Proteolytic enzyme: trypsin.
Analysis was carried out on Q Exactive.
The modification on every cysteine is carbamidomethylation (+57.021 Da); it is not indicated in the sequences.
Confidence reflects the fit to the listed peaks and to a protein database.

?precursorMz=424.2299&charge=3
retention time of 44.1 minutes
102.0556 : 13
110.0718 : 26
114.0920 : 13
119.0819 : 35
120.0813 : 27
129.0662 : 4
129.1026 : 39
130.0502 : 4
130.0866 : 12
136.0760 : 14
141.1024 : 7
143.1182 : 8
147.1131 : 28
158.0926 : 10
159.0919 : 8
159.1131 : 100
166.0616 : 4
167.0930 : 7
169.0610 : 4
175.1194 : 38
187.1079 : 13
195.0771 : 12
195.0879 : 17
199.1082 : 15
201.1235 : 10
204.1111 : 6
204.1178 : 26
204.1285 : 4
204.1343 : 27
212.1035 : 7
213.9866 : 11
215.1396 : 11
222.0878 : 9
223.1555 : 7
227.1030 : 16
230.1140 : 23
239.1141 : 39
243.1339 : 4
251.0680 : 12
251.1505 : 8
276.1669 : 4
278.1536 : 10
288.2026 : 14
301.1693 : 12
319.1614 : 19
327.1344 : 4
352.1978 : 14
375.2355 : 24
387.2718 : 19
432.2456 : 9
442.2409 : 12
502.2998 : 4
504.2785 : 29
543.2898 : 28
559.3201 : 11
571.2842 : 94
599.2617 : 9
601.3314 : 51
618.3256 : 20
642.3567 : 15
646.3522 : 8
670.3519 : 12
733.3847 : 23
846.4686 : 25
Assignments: 175.1194 is y1 | 276.1669 is y2 | 375.2355 is y3 | 504.2785 is y4 | 601.3314 is y5 | 301.1693 is y5++ | 442.2409 is b4 | 571.2842 is b5 | 670.3519 is b6 | 158.0926 is y1-NH3 | 543.2898 is a5 | 642.3567 is a6 | 102.0556 is E immonium
Potential peptides:
1. RDLGEVPEVTR 99%
Monoisotopic mass: 1269.6677 Da; Precursor error: +0.1 ppm; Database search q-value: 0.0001; Order taken from the database: R1-G4